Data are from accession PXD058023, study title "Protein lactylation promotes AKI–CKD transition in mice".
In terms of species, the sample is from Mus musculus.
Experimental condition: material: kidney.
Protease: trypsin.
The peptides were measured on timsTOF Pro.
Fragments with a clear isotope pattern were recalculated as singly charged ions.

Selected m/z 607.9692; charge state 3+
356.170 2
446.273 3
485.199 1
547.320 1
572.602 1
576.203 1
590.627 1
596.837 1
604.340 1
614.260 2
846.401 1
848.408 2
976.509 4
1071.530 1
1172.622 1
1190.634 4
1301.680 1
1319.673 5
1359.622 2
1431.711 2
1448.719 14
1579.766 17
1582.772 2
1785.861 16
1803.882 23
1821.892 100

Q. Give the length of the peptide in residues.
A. It has 15 residues.

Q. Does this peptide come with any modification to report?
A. Reportable modification: yes; hydroxyisobutyrylation on K6.

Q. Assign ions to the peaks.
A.
b3-H2O	356.17
y4	446.27
b4-H2O	485.20
y5	547.32
y6	604.34
b5-H2O	614.26
b6	846.40
y8	848.41
y9	976.51
y10-H2O	1172.62
y10	1190.63
y11-H2O	1301.68
y11	1319.67
y12-NH3	1431.71
y12	1448.72
y13	1579.77
precursor	1821.89

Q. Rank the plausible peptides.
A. ELMEEK(hib)KDEGTGTLR
Chance of being right: 85%
Competing matches: something unlisted, 15%

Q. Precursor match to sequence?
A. Calculation gives m/z 607.9681, hence an error of +1.7 ppm.

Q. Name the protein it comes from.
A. Talin-1 (Tln1, P26039), residues 132 to 146.

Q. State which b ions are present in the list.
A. b6.